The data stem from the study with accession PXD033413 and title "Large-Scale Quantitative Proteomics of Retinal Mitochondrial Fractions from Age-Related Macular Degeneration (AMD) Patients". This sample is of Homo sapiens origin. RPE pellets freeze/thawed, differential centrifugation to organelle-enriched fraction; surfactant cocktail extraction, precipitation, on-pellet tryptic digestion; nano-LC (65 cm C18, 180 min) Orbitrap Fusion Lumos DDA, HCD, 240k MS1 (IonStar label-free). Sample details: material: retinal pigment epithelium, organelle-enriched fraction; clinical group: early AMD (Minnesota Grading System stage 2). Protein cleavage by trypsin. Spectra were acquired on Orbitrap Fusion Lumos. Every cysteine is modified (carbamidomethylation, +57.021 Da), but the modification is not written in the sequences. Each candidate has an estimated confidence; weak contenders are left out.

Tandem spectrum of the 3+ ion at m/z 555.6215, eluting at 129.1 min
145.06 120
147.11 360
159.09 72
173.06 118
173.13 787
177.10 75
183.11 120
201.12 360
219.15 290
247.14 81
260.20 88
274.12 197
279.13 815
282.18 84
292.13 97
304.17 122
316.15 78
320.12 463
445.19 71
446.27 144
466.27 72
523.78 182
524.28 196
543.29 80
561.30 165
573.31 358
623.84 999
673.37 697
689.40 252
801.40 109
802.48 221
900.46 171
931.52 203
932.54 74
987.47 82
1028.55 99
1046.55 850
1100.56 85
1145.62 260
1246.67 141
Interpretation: DGFVTVDELKDWIK (99%)
PTMs: none | Theoretical neutral mass: 1663.8457 Da | Error: -1.8 ppm | Intensity explained: 83% | Bond coverage: 12 of 13 | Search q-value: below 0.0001 | From protein: Calumenin (CALU, O43852) | Residues: 85-98
Peak assignments:
623.84  y10++
1046.55  y8
173.13  int. VT-CO
673.37  y11++
320.12  b3
147.11  y1
201.12  int. VT
573.31  y9++
219.15  int. FV-CO
1145.62  y9
689.40  y5
802.48  y6
931.52  y7
524.28  y8++ isotope
523.78  y8++
561.30  y4
446.27  y3
1246.67  y10
304.17  int. GFV
183.11  int. VT-H2O
145.06  a2
173.06  b2
1028.55  y8-H2O
292.13  a3
260.20  y2
247.14  int. FV
543.29  y4-H2O
316.15  int. TVD
466.27  y7++
159.09  imm. W
445.19  int. TVDE